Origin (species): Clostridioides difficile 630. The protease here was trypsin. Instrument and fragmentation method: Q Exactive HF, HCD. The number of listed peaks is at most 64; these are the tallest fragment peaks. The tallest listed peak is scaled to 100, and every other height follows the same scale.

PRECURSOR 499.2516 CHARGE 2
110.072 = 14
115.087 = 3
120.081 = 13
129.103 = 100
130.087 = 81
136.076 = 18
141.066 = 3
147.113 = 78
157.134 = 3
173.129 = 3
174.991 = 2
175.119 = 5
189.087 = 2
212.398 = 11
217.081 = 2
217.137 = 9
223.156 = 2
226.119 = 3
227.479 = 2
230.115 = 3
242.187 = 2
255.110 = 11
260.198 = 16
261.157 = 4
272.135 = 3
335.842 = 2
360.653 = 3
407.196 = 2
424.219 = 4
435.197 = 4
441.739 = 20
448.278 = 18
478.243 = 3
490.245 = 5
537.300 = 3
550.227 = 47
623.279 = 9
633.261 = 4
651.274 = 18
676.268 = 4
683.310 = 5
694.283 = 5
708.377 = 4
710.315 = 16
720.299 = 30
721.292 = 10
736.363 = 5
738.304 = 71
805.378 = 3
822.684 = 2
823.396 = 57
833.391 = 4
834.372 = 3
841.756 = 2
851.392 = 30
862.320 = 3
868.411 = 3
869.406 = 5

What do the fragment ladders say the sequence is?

Given a precursor m/z of 499.2516 and a charge of 2+, the neutral mass equals 996.489 Da.

y ions read from the C-terminal end; the starting point is water plus a proton (19.018):
y1 147.113: +128.095 = K
y2 260.198: +113.085 = L/I
y4 448.278: +188.080 = perhaps G + M, or S + T (order unknown)
From the last y ion up to MH+: 549.22 = residues not identified by this step

b ladder from the N-terminus, baseline proton = 1.007:
b2 272.135: +271.128 = perhaps D + R (order unknown)
b3 435.197: +163.062 = Y
b4 550.227: +115.030 = D
b5 651.274: +101.047 = T
b6 738.304: +87.030 = S
b7 851.392: +113.088 = L/I
MH+ minus water minus the last b ion: 128.09 = K

Combined: [271.128 Da]YDTSLK. These steps give only the mass of each gap. L = Leu or Ile.

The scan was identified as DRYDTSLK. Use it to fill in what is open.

The gap of 271.128 is DR, calculated 271.128.
Total: 996.488 Da calculated, 996.489 Da from the precursor.

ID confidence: 95%
Fragment ions: [(147.113, "y(1)"), (260.198, "y(2)"), (448.278, "y(4)"), (441.739, "y(7)^2+"), (272.135, "b(2)"), (435.197, "b(3)"), (550.227, "b(4)"), (651.274, "b(5)"), (738.304, "b(6)"), (851.392, "b(7)"), (129.103, "y(1)-H2O"), (130.087, "y(1)-NH3"), (242.187, "y(2)-H2O"), (255.110, "b(2)-NH3"), (633.261, "b(5)-H2O"), (720.299, "b(6)-H2O"), (360.653, "b(6)-H2O^2+"), (834.372, "b(7)-NH3"), (623.279, "a(5)"), (710.315, "a(6)"), (823.396, "a(7)"), (490.245, "precursor-H2O^2+"), (189.087, "int. TS"), (217.081, "int. DT"), (136.076, "immonium Y")]